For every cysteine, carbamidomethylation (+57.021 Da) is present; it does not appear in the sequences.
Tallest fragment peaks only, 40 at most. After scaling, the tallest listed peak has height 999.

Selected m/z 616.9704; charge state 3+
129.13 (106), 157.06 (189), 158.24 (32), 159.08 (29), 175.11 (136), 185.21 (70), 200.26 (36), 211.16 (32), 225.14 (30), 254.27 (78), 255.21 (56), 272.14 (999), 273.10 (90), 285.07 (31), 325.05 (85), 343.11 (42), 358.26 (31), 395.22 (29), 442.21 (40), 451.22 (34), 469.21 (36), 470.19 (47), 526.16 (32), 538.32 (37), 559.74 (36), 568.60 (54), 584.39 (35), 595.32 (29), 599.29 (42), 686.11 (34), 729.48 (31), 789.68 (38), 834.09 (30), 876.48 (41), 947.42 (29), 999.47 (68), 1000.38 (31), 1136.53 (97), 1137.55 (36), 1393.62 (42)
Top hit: AISAVHSLLCGHDTDPR
How sure: high, 90%
Modified residues: only the fixed ones
Formula: C77H125N25O26S
Calculated monoisotopic mass: 1847.8948 Da
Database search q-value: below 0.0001
Protein: Dedicator of cytokinesis protein 6 (DOCK6, Q96HP0)
Position in protein: 1135-1151
Species: Homo sapiens
Identified fragments: 157.06 -> y1-H2O or a2, 175.11 -> y1, 185.21 -> b2, 272.14 -> y2 or b3, 325.05 -> b4-H2O or b7-H2O^2, 343.11 -> b4, 442.21 -> b5

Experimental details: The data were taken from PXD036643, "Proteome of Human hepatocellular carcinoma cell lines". Sample source (organism): Homo sapiens. Sample conditions: run type: fraction series; strain: HCCLM3; material: cultured cells; health: hepatocellular carcinoma; medium: DMEM with 10% fetal bovine serum; extract: whole-cell lysate tryptic peptides, high-pH reversed-phase fractionated; fraction: 6. Digest: trypsin. Data were collected with HCD fragmentation on Q Exactive HF. Low-resolution MS/MS; allow 0.5 m/z on fragment masses.